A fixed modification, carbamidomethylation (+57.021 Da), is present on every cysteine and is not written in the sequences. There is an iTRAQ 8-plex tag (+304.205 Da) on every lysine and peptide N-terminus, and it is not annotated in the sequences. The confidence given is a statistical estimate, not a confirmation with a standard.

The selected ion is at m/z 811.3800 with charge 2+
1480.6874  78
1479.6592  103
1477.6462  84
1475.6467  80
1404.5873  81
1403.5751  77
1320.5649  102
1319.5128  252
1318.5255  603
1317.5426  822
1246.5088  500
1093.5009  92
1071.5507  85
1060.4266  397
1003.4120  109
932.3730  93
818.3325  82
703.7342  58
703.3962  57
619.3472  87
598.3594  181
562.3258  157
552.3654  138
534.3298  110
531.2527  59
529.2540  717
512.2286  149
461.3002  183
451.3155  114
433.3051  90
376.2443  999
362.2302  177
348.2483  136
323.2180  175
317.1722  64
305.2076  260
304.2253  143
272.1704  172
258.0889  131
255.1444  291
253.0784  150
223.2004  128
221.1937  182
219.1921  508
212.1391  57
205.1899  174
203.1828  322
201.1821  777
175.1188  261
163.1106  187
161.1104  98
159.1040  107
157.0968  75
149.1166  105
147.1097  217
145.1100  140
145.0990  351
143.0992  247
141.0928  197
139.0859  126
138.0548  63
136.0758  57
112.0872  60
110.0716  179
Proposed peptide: AWGANCEPCPR (confidence 99%)
Modifications: only the fixed ones | Formula: C61[13C]7H104N21[15N]O20S2 | Theoretical neutral mass: 1620.7444 Da | Precursor mass error: +0.7 ppm | Share of listed intensity explained: 34% | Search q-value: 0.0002 | Protein match: Putative fibrillin-2-like (C7M84_002386, A0A3R7PW33) | Protein positions: 924-934 | Organism: Penaeus vannamei | Order taken from the database: C6-E7, P8-C9
Peak labels:
ion	m/z
b1+	376.2443
y4+	529.2540
y10+	1246.5088
y9+	1060.4266
y2-NH3+	255.1444
y1+	175.1188
y2+	272.1704
b2+	562.3258
y4-NH3+	512.2286
a1+	348.2483
a2+	534.3298
y8+	1003.4120
y7+	932.3730
b7+	1093.5009
b3+	619.3472
y6+	818.3325
Imm-R-NH3	112.0872

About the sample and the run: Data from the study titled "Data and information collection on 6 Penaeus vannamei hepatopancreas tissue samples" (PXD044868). Origin (species): Penaeus vannamei. Proteolysis was carried out with trypsin. Instrument: Q Exactive HF.